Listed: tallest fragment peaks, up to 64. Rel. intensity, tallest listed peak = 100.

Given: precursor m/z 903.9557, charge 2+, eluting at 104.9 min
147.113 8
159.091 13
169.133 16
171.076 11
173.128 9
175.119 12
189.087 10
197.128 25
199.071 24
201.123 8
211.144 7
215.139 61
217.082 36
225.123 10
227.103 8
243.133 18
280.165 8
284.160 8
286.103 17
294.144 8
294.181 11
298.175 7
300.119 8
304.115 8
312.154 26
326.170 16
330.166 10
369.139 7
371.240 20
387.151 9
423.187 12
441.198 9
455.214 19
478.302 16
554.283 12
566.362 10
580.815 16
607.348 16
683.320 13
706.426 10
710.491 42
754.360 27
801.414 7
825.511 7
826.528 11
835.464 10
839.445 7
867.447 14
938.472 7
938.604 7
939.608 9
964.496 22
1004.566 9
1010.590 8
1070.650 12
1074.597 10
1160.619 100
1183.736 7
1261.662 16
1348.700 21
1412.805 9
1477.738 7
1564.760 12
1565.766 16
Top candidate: EISESTPVEEVEALFK
Conf.: almost certain
Modified residues: none
Chemical formula: C80H127N17O30
Monoisotopic mass: 1805.8935 Da
Bonds covered: 13 of 15
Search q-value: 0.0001
Protein: La ribonucleoprotein 4B (Larp4b, A0A8I6AUI4)
Position in protein: 1216-1231
Taxon: Rattus norvegicus
Interpreted peaks: [(147.113, "y1+"), (169.133, "internal PV-CO"), (171.076, "internal ST-H2O"), (173.128, "internal IS-CO"), (189.087, "internal ST"), (197.128, "internal PV"), (199.071, "internal SE-H2O"), (201.123, "internal IS"), (215.139, "a2+"), (217.082, "internal SE"), (225.123, "b2-H2O+"), (243.133, "b2+"), (280.165, "internal TPV-H2O"), (286.103, "internal SES-H2O"), (294.181, "y2+"), (298.175, "internal TPV"), (304.115, "internal SES"), (312.154, "b3-H2O+"), (326.170, "internal PVE"), (330.166, "b3+"), (441.198, "b4-H2O+"), (455.214, "internal PVEE"), (478.302, "y4+"), (554.283, "internal PVEEV"), (580.815, "y10++"), (607.348, "y5+"), (683.320, "internal PVEEVE"), (706.426, "y6+"), (835.464, "y7+"), (839.445, "y15++"), (964.496, "y8+"), (1160.619, "y10+"), (1261.662, "y11+"), (1348.700, "y12+"), (1477.738, "y13+"), (1564.760, "y14+"), (1565.766, "y14+ isotope")]

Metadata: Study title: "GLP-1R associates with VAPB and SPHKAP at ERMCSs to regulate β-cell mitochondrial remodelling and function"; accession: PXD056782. Sample species: Rattus norvegicus. Sample conditions: material: beta cell line (insulinoma cells); extract: anti-FLAG co-immunoprecipitate, on-bead tryptic digest. Digestion was done with trypsin. Precursors were fragmented using HCD; instrument: Q Exactive.